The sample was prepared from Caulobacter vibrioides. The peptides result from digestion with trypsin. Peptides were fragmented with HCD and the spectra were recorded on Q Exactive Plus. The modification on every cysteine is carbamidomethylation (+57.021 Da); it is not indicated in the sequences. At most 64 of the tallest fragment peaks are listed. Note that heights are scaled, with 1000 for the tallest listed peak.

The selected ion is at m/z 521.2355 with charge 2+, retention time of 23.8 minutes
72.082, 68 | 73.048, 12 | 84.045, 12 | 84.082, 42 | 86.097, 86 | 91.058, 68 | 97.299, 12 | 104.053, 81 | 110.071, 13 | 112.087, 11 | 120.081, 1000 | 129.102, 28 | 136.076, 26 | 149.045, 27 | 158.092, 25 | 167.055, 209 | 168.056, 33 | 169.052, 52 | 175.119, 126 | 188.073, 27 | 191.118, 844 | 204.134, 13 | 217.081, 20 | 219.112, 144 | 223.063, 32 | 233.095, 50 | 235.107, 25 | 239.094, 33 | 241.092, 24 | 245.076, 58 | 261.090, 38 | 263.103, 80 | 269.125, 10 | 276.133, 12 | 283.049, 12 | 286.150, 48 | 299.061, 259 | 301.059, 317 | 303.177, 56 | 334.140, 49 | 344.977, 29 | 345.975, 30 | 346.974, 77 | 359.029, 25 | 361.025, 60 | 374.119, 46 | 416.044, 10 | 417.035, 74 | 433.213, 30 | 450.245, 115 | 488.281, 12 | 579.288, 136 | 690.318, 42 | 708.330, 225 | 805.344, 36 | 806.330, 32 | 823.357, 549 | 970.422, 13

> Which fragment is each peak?
175.119 -> y1 +R, 303.177 -> y2 +Q, 450.245 -> y3 +F, 579.288 -> y4 +E, 708.330 -> y5 +E, 823.357 -> y6 +D, 970.422 -> y7 +F, 219.112 -> b2 +AF, 334.140 -> b3 +D, 158.092 -> y1-NH3, 286.150 -> y2-NH3, 690.318 -> y5-H2O, 805.344 -> y6-H2O, 806.330 -> y6-NH3, 191.118 -> a2, 217.081 -> DE-CO internal, 235.107 -> FD-CO internal, 245.076 -> DE internal, 263.103 -> FD internal, 276.133 -> FQ internal, 374.119 -> DEE internal, 84.045 -> Imm-E-H2O, 112.087 -> Imm-R-NH3, 120.081 -> Imm-F

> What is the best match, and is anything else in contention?
1. AFDEEFQR | confident